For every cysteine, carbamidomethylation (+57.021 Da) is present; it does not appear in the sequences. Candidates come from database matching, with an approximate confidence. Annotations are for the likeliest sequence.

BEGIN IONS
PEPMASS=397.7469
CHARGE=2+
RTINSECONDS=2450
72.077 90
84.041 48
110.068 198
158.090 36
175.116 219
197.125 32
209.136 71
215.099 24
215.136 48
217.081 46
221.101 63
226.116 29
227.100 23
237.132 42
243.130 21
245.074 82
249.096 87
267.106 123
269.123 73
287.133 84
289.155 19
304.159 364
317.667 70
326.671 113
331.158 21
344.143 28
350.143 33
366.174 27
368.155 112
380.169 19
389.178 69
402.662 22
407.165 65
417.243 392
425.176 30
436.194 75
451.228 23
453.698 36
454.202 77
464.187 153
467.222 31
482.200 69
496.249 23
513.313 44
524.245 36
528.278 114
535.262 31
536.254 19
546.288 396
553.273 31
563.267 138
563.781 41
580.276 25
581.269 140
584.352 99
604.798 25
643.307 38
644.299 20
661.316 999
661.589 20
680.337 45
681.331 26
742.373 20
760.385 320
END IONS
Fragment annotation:
175.12 y1
513.31 y5
584.35 y6
158.09 y1-17
Match: LPAGPAIR
Probability correct: 0.90
Modified residues: none
Explained intensity: 7%
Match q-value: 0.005

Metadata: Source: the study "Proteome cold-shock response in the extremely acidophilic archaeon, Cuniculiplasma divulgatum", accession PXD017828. The sample derives from Cuniculiplasma divulgatum. Recorded for this sample: strain: S5 (JCM 30642T); material: cells; medium: modified DSMZ medium 88. Proteins were cut into peptides with trypsin.